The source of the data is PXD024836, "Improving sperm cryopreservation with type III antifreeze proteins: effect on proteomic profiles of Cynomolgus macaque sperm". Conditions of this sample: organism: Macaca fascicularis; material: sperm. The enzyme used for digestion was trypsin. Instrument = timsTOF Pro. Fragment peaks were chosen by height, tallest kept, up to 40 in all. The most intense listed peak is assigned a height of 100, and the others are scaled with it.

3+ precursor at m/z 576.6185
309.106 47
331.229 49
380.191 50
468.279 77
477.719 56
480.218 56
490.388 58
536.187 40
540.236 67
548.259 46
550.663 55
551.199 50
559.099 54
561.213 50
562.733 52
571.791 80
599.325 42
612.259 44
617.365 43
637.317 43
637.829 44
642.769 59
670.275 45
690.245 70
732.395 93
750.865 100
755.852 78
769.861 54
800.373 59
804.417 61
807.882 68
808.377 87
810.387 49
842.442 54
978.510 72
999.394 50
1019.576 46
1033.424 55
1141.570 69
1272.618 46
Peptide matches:
  LNVEMYHEIMHALK (confidence 0.99)
PTMs: none | Elemental formula: C77H122N20O21S2 | Precursor mass error: -11.5 ppm | Explained intensity: 23% | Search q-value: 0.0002 | Specificity: one end was not made by the enzyme | Residues whose order the peaks leave open: V3-E4, H7-I9, M10-H11, A12-K14
Assignments: 331.229 [y3], 599.325 [y5], 750.865 [y12++], 807.882 [y13++], 808.377 [y13++ isotope], 978.510 [y8], 1141.570 [y9], 1272.618 [y10]